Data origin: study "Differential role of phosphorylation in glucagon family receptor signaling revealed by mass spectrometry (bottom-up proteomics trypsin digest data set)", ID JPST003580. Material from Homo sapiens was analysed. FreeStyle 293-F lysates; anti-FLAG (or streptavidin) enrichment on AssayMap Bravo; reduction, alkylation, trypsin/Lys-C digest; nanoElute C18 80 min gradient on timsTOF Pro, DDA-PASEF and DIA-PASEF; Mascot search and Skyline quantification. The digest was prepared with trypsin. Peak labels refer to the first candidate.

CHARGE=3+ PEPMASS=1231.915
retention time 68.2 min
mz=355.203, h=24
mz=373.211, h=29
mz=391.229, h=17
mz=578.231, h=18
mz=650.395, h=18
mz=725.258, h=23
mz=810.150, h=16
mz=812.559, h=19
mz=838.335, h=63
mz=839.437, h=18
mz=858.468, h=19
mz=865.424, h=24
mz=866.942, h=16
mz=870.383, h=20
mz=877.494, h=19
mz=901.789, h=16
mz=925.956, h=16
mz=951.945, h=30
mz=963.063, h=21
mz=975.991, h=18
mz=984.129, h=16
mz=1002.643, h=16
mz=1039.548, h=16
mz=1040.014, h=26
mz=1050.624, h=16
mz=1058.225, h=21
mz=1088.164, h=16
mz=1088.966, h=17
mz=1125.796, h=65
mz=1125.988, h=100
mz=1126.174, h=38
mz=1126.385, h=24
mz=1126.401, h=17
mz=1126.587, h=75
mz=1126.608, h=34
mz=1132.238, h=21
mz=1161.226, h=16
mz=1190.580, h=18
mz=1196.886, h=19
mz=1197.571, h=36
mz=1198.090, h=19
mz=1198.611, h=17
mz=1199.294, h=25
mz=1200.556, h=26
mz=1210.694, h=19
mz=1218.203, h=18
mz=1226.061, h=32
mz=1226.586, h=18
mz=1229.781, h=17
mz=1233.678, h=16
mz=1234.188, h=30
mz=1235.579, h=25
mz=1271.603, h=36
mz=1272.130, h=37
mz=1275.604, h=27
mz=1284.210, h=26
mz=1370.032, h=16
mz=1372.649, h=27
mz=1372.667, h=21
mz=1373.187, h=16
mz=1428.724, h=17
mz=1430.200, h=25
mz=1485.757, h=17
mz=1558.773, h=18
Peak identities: 373.211 [y3 +PEK], 1197.571 [y21^2], 1428.724 [y25^2], 1558.773 [y27^2 +FL], 725.258 [b6], 838.335 [b7 +L], 925.956 [b16^2], 1040.014 [b18^2 +VE], 1275.604 [b22^2], 355.203 [y3-H2O]
Leading candidate: (cam)-C(cam)SEGSFLLTTFPRPVTVEPMDQLDDEEGLPEK
Est. probability: 0.20
Close rivals: C(cam)SE(cam)GSFLLTTFPRPVTVEPMDQLDDEEGLPEK, 0.05; something else, 0.75
The site of the modification is ambiguous.
Precursor neutral mass: 3692.723 Da